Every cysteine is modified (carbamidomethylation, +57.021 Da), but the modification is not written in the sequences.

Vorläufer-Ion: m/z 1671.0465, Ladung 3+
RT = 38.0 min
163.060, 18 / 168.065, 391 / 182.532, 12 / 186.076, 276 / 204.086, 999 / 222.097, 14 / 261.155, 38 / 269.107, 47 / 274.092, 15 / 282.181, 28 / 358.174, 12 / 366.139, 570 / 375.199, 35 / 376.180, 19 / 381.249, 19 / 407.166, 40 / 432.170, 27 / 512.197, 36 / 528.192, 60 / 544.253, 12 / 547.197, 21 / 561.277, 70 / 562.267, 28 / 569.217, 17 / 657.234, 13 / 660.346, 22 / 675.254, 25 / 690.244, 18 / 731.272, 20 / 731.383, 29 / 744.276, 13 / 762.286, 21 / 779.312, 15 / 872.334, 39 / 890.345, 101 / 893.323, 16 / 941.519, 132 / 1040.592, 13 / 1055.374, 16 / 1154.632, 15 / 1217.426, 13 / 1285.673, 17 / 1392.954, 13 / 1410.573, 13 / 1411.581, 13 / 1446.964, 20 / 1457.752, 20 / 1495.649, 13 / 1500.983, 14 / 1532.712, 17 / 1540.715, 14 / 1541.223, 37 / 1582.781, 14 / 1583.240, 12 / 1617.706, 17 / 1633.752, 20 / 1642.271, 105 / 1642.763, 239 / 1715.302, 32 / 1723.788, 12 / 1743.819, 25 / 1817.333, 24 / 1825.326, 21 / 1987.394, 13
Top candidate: MHYDQSQPPYYN[Glycan:HexNAc4Hex6Fuc1]VTAMNVPIAVWNGGK (90%)
Intensity explained: 87% | Cleavages seen: 17 of 26 | Measured neutral mass: 5010.118 Da | Order taken from the database: M1-H2, P8-Y11, N12-V13, T14-A15, P19-I20, G25-K27
Marked peaks: 168.065 is oxonium HexNAc-2H2O | 186.076 is oxonium HexNAc-H2O | 204.086 is oxonium HexNAc | 261.155 is y_3 | 269.107 is b_2 | 282.181 is int PIA | 358.174 is y_4-NH3 | 366.139 is oxonium HexHexNAc | 375.199 is y_4 | 381.249 is int VPIA | 432.170 is b_3 | 512.197 is oxonium HexHexNAcFuc | 528.192 is oxonium Hex2HexNAc | 544.253 is y_5-NH3 | 547.197 is b_4 | 561.277 is y_5 | 660.346 is y_6 | 675.254 is b_5 | 731.383 is y_7 | 744.276 is b_6-H2O | 762.286 is b_6 | 872.334 is b_7-H2O | 890.345 is b_7 | 941.519 is y_9 | 1040.592 is y_10 | 1154.632 is y_11 | 1285.673 is y_12 | 1410.573 is b_11 | 1411.581 is b_11 isotope | 1457.752 is y_14 | 1540.715 is Y0²⁺ | 1541.223 is Y0²⁺ isotope | 1642.271 is Y1²⁺ | 1642.763 is Y1²⁺ isotope | 1715.302 is Y1+Fuc²⁺

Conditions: The protease here was trypsin. The method of fragmentation was HCD.